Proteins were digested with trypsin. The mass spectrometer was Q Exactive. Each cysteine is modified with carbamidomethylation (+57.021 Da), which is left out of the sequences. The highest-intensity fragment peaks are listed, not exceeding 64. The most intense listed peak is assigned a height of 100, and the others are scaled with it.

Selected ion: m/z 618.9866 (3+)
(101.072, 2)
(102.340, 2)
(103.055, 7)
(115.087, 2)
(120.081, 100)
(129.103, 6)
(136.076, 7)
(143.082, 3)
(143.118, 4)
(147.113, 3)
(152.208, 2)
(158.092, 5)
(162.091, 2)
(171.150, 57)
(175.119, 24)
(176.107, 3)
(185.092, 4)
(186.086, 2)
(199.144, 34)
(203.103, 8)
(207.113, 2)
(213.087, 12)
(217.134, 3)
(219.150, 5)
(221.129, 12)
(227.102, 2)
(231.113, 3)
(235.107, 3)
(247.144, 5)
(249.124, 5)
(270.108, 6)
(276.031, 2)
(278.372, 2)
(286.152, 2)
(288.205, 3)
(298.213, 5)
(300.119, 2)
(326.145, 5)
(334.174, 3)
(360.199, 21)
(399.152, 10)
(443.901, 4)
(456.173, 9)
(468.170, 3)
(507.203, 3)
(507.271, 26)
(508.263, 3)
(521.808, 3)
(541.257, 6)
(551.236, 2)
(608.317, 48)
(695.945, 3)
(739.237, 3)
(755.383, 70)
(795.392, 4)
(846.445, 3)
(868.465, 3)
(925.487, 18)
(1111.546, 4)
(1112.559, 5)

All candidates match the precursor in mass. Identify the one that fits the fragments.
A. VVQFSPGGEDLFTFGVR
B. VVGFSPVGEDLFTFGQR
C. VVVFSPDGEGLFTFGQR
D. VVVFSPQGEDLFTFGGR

C (VVVFSPDGEGLFTFGQR).

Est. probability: 0.99
Assignments: 175.12 y_1+, 360.20 y_3+, 507.27 y_4+, 608.32 y_5+, 755.38 y_6+, 868.47 y_7+, 925.49 y_8+, 1111.55 y_10+, 199.14 b_2+, 298.21 b_3+, 158.09 y_1-NH3+, 286.15 y_2-NH3+, 171.15 a_2+, 185.09 int. SP, 186.09 int. GQ, 207.11 int. FS-CO, 213.09 int. PD, 219.15 int. VF-CO, 221.13 int. FT-CO, 231.11 int. FT-H2O, 235.11 int. FS, 247.14 int. VF, 249.12 int. FT, 270.11 int. PDG, 300.12 int. SPD, 334.17 int. VFS, 399.15 int. PDGE, 456.17 int. PDGEG, 101.07 Q immonium, 120.08 F immonium, 1112.56 y_10+ isotope